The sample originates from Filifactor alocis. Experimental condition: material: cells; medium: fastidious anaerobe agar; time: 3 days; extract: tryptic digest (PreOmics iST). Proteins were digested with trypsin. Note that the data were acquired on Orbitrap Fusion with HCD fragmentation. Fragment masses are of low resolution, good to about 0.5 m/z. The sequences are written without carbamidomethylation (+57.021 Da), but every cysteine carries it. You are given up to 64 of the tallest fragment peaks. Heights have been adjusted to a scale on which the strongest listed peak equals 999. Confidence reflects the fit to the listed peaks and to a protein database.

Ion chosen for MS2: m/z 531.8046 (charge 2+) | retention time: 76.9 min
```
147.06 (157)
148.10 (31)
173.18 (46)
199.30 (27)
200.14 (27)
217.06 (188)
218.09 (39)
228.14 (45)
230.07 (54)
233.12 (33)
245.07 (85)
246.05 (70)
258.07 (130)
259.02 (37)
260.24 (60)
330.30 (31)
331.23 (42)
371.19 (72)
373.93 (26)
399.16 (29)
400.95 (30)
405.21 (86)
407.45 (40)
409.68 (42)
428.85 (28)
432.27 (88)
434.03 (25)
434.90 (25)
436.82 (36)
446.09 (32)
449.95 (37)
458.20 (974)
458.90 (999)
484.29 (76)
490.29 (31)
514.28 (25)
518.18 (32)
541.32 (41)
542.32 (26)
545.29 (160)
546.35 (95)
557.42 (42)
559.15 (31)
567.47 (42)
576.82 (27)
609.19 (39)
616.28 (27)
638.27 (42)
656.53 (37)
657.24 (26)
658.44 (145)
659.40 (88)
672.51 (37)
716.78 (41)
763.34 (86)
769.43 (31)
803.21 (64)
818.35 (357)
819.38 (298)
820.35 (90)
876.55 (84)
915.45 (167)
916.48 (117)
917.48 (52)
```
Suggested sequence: FPCLITALK
Conf.: 0.99
Next best: none
Chemical formula: C50H83N11O12S | Mass error: +0.3 ppm | Cleavages seen: 8 of 8 | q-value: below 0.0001 | Source protein: Electron transfer flavoprotein small subunit (HMPREF0389_00743, D6GPX0) | Residues: 170-178 | Species: Filifactor alocis | Precursor neutral mass: 1061.595 Da
Marked peaks: 147.06 = y1, 217.06 = a2, 245.07 = b2, 260.24 = y2, 331.23 = y3, 405.21 = b3, 409.68 = y7^2+, 432.27 = y4, 458.20 = y8^2+, 518.18 = b4, 545.29 = y5, 658.44 = y6, 818.35 = y7, 915.45 = y8, 916.48 = b8, 917.48 = b8 isotope